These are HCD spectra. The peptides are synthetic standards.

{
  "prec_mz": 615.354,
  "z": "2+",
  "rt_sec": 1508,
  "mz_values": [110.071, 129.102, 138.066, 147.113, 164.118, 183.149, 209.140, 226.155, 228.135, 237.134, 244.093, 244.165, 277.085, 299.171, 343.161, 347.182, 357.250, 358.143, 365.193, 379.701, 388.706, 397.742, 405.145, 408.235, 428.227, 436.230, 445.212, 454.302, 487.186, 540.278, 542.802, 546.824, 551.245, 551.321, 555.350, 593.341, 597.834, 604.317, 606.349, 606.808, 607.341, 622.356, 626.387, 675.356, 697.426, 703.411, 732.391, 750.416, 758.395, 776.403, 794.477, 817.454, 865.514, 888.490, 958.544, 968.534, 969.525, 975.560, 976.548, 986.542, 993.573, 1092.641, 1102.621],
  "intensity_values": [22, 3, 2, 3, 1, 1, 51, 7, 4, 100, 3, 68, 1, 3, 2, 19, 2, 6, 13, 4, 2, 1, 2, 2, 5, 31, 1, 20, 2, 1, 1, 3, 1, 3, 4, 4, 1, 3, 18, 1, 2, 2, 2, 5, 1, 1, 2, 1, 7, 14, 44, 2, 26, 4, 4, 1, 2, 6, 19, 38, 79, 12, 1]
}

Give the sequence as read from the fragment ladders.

The precursor has m/z 615.354 and charge 2+, which gives a neutral mass of 1228.693 Da.

y ions read from the C-terminal end; the starting point is water plus a proton (19.018):
y1 147.113: +128.095 = K
y2 244.165: +97.052 = P
y3 357.250: +113.085 = L/I
y4 454.302: +97.052 = P
y5 555.350: +101.048 = T
y6 626.387: +71.037 = A
y7 697.426: +71.039 = A
y8 794.477: +97.051 = P
y9 865.514: +71.037 = A
y10 993.573: +128.059 = Q
y11 1092.641: +99.068 = V
Between the last y ion and the whole peptide (MH+): 137.06 = H

b-ion ladder, read starting at the N-terminus, from a single proton (1.007):
b2 237.134: +236.127 = a gap that could be H + V
b3 365.193: +128.059 = Q
b4 436.230: +71.037 = A
b6 604.317: +168.087 = a gap that could be A + P
b7 675.356: +71.039 = A
b8 776.403: +101.047 = T
b10 986.542: +210.139 = a gap that could be L/I + P
Going from the last b ion to the whole peptide (MH+ minus water): 225.15 = a gap that could be K + P

The peptide assignment is HVQAPAATPLPK, for which the calculated mass is 1228.693 Da. The mass differences alone cannot distinguish L from I.

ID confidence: confident
Labelled peaks:
110.071 → Imm-H
129.102 → y(1)-H2O
147.113 → y(1)
209.140 → a(2)
226.155 → y(2)-H2O
228.135 → internal VQ
237.134 → b(2)
244.165 → y(2)
299.171 → internal VQA
347.182 → b(3)-H2O
357.250 → y(3)
365.193 → b(3)
379.701 → b(8)-H2O++
388.706 → b(8)++
397.742 → y(8)++
408.235 → a(4)
428.227 → b(9)-H2O++
436.230 → b(4)
454.302 → y(4)
546.824 → y(11)++
551.321 → internal PAATPL
555.350 → y(5)
604.317 → b(6)
606.349 → prec-H2O++
626.387 → y(6)
675.356 → b(7)
697.426 → y(7)
758.395 → b(8)-H2O
776.403 → b(8)
794.477 → y(8)
865.514 → y(9)
958.544 → a(10)
968.534 → b(10)-H2O
975.560 → y(10)-H2O
976.548 → y(10)-NH3
986.542 → b(10)
993.573 → y(10)
1092.641 → y(11)